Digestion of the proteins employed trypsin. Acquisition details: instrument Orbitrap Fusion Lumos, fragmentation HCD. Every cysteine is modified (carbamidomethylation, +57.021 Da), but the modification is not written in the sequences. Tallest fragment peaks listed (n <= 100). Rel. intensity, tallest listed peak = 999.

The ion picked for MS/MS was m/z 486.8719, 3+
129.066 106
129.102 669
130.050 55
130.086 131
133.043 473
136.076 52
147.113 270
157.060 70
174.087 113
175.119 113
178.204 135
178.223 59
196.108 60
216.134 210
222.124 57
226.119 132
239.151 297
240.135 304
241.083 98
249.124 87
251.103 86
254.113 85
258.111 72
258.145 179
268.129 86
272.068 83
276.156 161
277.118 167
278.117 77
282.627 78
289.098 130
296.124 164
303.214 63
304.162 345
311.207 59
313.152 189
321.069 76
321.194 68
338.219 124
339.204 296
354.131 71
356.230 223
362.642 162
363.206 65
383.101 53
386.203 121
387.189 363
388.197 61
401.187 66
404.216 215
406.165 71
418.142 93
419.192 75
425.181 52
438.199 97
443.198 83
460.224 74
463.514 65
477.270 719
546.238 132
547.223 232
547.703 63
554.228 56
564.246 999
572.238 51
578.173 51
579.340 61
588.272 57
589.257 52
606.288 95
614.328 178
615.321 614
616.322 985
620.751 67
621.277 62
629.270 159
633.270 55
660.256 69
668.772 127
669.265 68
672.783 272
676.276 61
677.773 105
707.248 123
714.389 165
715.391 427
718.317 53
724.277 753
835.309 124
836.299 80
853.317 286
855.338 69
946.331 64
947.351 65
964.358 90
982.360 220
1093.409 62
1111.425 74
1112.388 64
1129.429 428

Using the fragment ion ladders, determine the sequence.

The 3+ precursor ion, m/z 486.8719, has neutral mass 1457.594 Da.

y ions read from the C-terminal end; the starting point is water plus a proton (19.018):
y1 147.113: +128.095 = K
y2 276.156: +129.043 = E
y3 404.216: +128.060 = Q
y4 564.246: +160.030 = C(+57.02)
y5 724.277: +160.031 = C(+57.02)
y6 853.317: +129.040 = E
y7 982.360: +129.043 = E
y8 1129.429: +147.069 = F
The whole peptide (MH+) lies 329.17 above the last y ion, matching a gap that this step does not resolve

Reading, N- to C-terminus: {329.17}FEECCQEK (unresolved stretches are given as masses).

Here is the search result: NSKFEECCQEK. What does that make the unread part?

The gap of 329.17 is NSK, calculated 329.170.
The whole peptide comes to 1457.592 Da, against 1457.594 measured.

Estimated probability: 99%
Matched peaks: 147.11: y1, 276.16: y2, 404.22: y3, 564.25: y4, 282.63: y4^2, 724.28: y5, 362.64: y5^2, 853.32: y6, 982.36: y7, 1129.43: y8, 629.27: y9^2, 672.78: y10^2, 606.29: b5, 129.10: y1-18, 130.09: y1-17, 258.15: y2-18, 386.20: y3-18, 387.19: y3-17, 546.24: y4-18, 547.22: y4-17, 707.25: y5-17, 354.13: y5-17^2, 835.31: y6-18, 836.30: y6-17, 964.36: y7-18, 1111.43: y8-18, 620.75: y9-17^2, 313.15: b3-17, 460.22: b4-17, 588.27: b5-18, 589.26: b5-17, 174.09: a2, 363.21: int(SKF), 418.14: int(CQE), 578.17: int(ECCQ), 133.04: imm. C(cam)